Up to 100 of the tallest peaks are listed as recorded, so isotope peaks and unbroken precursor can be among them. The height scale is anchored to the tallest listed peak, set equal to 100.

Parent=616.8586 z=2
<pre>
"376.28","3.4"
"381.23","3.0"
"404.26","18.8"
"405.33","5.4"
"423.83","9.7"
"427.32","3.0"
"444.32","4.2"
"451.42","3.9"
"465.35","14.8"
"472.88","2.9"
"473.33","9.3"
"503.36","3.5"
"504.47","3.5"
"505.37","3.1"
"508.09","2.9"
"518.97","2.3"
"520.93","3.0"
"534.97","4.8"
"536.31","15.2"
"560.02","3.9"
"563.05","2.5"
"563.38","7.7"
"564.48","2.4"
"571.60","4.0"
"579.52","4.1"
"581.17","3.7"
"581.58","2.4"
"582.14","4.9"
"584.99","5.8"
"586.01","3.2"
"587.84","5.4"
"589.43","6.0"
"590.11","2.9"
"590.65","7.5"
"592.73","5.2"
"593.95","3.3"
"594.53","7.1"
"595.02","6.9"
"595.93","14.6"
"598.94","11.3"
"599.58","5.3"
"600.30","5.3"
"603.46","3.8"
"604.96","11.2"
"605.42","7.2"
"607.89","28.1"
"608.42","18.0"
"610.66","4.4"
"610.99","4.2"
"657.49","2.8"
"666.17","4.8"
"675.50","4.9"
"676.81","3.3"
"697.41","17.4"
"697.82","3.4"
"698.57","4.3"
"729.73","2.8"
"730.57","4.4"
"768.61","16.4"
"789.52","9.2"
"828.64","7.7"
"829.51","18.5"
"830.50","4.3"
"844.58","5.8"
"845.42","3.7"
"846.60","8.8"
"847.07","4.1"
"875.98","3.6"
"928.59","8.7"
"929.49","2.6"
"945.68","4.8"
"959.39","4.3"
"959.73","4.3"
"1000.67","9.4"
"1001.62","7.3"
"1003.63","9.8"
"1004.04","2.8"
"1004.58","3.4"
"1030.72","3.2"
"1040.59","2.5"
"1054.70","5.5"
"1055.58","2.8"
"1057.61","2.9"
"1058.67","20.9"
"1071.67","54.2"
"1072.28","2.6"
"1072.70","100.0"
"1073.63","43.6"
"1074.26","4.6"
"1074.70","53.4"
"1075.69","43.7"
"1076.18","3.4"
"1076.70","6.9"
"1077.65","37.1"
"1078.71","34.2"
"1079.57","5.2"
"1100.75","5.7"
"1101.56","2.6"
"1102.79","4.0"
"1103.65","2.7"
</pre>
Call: (+304.21)-C(+57.02)APGVGLVR
Certainty: fairly confident
PTMs: a TMTpro tag on the N-terminus and carbamidomethylation on C1
Elemental formula: C47[13C]7H94N14[15N]2O14S
Error: -0.4 ppm
Intensity explained: 15%
Residues whose order the peaks leave open: P3-V5
Peak assignments: 444.32 = y4, 465.35 = b1, 536.31 = b2, 605.42 = a3, 607.89 = p-H2O²⁺, 697.41 = y7, 768.61 = y8, 789.52 = b5, 846.60 = b6, 959.73 = b7, 1058.67 = b8

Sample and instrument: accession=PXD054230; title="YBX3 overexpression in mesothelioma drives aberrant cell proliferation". This one is from Homo sapiens. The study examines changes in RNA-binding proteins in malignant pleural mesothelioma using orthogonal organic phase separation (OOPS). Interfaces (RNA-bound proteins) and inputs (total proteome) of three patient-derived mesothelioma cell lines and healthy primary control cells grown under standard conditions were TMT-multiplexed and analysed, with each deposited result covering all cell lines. The peptides result from digestion with trypsin. Instrument used: Orbitrap Fusion Lumos. Fragmentation used: CID. Fragment tolerance: 0.5 m/z.